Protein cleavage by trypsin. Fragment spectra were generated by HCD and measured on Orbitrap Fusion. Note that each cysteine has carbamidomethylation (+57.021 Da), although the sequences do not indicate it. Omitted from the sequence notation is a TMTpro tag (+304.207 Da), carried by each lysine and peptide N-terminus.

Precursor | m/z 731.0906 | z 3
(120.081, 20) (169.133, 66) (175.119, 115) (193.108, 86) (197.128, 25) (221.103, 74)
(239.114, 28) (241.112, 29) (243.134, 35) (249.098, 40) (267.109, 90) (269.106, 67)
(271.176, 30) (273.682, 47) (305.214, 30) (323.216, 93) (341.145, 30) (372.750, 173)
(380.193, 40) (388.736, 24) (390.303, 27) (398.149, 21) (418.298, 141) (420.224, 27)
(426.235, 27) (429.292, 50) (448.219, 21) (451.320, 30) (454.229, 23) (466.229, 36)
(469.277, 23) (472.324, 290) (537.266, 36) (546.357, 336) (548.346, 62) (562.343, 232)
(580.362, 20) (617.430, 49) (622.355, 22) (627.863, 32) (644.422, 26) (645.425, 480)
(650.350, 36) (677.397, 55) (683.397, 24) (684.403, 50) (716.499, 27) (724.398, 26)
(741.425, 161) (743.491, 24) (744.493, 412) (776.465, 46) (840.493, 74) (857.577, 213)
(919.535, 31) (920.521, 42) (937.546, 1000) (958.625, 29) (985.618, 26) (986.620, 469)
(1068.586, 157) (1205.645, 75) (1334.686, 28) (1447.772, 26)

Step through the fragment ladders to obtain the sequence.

With m/z 731.0906 and charge 3+, the precursor has a neutral mass of 2190.250 Da.

y series, reading in from the C-terminus, initial value water plus a proton (19.018):
y1 175.119: +156.101 = R
y? 472.324: +297.205 = an unread stretch
y? 684.403: +212.079 = a gap (could be D + P, in either order)
y? 741.425: +57.022 = G
y? 840.493: +99.068 = V
y? 937.546: +97.053 = P
y? 1068.586: +131.040 = M
y? 1205.645: +137.059 = H
y? 1334.686: +129.041 = E
y? 1447.772: +113.086 = L/I
Gap from the last y ion to MH+: 743.49 = an unread stretch

b fragments, read from the N-terminus, starting with one proton (1.007):
b1 418.298: +417.291 = L/I with the terminal +304.21
b2 546.357: +128.059 = Q
b3 645.425: +99.068 = V
b4 744.493: +99.068 = V
b5 857.577: +113.084 = L/I
b6 986.620: +129.043 = E

These singly charged ions give only part of the sequence: LQVVLEHMPVG[212.079][297.205]R. Read L as L or I.

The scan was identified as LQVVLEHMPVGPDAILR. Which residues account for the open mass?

The gap of 212.079 is PD, calculated 212.080.
The gap of 297.205 is AIL, calculated 297.205.
The peptide's calculated mass is 2190.252 Da.

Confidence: 0.99
Fragment annotation:
ion	m/z
y_1	175.119
y_4	472.324
y_6	684.403
y_7	741.425
y_8	840.493
y_9	937.546
y_9²⁺	469.277
y_10	1068.586
y_11	1205.645
y_12	1334.686
y_13	1447.772
b_1	418.298
b_2	546.357
b_3	645.425
b_4	744.493
b_5	857.577
b_6	986.620
b_7²⁺	562.343
b_8²⁺	627.863
y_2-NH3	271.176
y_9-H2O	919.535
y_9-NH3	920.521
a_1	390.303
a_3	617.430
a_4	716.499
a_6	958.625
int(PV-CO)	169.133
int(PV)	197.128
int(EH-CO)	239.114
int(HM-CO)	241.112
int(LE)	243.134
int(EH-H2O)	249.098
int(EH)	267.109
int(HM)	269.106
int(GPDA)	341.145
int(LEH)	380.193
int(EHM)	398.149
int(PVGPD)	466.229
int(PVGPDA)	537.266
intact tag	305.214